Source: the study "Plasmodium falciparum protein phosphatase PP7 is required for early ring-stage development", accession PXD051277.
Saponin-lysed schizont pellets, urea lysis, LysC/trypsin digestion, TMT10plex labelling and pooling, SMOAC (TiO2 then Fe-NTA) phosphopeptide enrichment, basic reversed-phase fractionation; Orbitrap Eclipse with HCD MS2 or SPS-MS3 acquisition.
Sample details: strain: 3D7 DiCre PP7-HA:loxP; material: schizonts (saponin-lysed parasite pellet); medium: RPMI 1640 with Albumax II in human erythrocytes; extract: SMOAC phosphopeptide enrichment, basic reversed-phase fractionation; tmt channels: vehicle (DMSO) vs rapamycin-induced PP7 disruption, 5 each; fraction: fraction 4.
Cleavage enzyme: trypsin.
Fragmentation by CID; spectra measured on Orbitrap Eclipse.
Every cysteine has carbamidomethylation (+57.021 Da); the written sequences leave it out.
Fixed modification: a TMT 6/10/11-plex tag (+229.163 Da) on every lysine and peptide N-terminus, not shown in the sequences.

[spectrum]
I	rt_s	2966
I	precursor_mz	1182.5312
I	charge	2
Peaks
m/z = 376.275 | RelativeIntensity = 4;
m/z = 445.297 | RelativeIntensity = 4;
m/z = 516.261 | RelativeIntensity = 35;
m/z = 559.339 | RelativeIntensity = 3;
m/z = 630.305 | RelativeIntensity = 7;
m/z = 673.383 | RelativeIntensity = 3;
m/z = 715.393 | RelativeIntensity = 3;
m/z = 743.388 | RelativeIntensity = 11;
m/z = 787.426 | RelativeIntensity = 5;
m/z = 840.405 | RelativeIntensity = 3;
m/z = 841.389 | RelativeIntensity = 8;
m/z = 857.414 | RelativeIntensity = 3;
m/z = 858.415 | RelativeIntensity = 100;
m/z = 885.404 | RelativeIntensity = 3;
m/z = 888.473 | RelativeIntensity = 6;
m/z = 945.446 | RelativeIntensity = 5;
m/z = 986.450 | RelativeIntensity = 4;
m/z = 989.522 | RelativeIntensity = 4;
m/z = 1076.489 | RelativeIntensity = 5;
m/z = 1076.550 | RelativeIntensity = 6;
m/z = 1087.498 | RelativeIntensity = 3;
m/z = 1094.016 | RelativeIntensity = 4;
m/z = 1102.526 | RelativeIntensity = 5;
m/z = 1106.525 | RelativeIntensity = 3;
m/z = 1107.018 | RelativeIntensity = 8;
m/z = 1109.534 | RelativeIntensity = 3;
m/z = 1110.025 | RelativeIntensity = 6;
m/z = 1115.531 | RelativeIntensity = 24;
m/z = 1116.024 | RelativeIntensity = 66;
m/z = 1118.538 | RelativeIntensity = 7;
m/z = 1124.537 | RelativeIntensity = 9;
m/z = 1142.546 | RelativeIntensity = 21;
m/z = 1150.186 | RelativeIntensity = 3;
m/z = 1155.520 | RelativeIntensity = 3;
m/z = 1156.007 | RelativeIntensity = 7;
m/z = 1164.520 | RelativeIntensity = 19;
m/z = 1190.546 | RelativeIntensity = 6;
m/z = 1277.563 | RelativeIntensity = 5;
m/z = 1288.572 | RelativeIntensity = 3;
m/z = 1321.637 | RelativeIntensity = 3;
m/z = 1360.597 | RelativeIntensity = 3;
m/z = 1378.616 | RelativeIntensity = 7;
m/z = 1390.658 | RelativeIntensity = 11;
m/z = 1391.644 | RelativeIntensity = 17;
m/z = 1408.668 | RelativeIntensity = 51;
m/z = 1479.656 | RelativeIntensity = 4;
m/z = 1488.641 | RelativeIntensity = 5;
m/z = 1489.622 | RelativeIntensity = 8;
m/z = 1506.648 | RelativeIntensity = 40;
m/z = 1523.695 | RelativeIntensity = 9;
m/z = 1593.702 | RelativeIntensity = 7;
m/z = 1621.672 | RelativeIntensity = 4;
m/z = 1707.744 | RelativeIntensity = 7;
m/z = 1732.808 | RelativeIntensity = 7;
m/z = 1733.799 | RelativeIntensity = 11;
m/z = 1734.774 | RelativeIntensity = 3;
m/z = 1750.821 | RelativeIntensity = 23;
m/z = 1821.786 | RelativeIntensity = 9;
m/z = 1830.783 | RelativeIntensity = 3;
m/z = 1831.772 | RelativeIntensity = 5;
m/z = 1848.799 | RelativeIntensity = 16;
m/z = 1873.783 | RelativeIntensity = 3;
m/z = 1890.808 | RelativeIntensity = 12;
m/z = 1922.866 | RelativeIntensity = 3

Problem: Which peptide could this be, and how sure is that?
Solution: NGDNIDSMNSTTNNNS(+79.97)K
ID confidence: firm

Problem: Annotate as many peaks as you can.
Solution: 376.275 is y1, 445.297 is y2-H3PO4, 516.261 is b3, 559.339 is y3-H3PO4, 630.305 is b4, 673.383 is y4-H3PO4, 715.393 is a5, 743.388 is b5, 787.426 is y5-H3PO4, 840.405 is b6-H2O, 841.389 is b6-NH3, 858.415 is b6, 885.404 is y5, 888.473 is y6-H3PO4, 945.446 is b7, 986.450 is y6, 989.522 is y7-H3PO4, 1076.489 is b8, 1076.550 is y8-H3PO4, 1087.498 is y7, 1277.563 is b10, 1288.572 is y9, 1321.637 is y10-H3PO4, 1360.597 is b11-H2O, 1378.616 is b11, 1408.668 is y11-H3PO4, 1479.656 is b12, 1488.641 is y11-H2O, 1489.622 is y11-NH3, 1506.648 is y11, 1523.695 is y12-H3PO4, 1593.702 is b13, 1621.672 is y12, 1707.744 is b14, 1750.821 is y14-H3PO4, 1821.786 is b15, 1830.783 is y14-H2O, 1831.772 is y14-NH3, 1848.799 is y14, 1890.808 is b16-H3PO4, 1922.866 is y16-H3PO4

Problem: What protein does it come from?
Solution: tRNA pseudouridine synthase, putative (PF3D7_0804600, C0H4R3), residues 319 to 335.